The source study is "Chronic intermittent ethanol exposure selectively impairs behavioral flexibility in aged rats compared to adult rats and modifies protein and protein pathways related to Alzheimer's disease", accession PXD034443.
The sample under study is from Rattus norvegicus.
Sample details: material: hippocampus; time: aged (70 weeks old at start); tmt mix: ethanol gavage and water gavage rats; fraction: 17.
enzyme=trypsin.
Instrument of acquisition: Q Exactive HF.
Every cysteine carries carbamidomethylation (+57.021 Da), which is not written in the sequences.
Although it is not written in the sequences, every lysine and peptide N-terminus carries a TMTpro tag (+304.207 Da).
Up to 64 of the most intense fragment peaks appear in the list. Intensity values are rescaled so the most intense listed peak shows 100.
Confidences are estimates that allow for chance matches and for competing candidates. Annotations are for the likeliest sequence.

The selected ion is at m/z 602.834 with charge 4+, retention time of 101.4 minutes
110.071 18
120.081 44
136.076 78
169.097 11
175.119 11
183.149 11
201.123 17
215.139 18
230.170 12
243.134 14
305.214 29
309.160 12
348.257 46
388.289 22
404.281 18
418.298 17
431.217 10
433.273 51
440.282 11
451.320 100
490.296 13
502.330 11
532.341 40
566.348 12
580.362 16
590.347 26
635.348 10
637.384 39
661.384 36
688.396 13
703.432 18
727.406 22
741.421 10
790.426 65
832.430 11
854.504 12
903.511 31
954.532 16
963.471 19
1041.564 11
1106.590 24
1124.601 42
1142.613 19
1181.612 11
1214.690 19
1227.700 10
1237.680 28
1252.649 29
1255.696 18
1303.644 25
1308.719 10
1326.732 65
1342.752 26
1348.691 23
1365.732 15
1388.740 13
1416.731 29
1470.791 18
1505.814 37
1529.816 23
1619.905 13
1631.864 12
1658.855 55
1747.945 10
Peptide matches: no confident match
Neutral mass: 2407.307 Da